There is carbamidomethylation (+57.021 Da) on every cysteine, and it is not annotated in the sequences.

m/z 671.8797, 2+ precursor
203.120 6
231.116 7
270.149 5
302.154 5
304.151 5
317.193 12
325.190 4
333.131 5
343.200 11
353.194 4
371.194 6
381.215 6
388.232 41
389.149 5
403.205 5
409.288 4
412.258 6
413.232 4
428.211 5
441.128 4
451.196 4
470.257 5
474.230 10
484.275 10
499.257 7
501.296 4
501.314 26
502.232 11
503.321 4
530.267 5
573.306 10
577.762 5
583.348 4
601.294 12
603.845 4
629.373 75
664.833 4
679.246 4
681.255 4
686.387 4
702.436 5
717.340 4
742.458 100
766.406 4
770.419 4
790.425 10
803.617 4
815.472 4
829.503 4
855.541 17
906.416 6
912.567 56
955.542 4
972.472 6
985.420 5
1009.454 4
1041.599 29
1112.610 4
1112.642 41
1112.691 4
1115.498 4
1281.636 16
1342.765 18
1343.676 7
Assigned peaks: 317.193: y(3), 388.232: y(4), 501.314: y(5), 629.373: y(6), 742.458: y(7), 855.541: y(8), 912.567: y(9), 1041.599: y(10), 1112.642: y(11), 231.116: b(2), 302.154: b(3), 203.120: a(2), 371.194: internal AEGL, 389.149: internal MAEG, 412.258: internal GLIQ
Best candidate: VMAEGLIQIAAAR, very strong
Calculated mass: 1341.7439 Da
Mass error: +0.7 ppm
Share of listed intensity explained: 60%
Cleavages seen: 9 of 12
Protein match: Transcription-repair-coupling factor (mfd, A0A0H3C9F5)
Location: 569-581
Taxon: Caulobacter vibrioides

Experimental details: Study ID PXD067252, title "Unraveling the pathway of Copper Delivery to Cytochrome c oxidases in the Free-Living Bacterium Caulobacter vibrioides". The sample is from Caulobacter vibrioides NA1000. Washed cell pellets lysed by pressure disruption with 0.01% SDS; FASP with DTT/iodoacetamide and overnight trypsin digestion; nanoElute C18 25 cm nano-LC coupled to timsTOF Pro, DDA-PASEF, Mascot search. Recorded for this sample: strain: NA1000; material: whole cells. The enzyme used for digestion was trypsin. Instrument used: timsTOF Pro.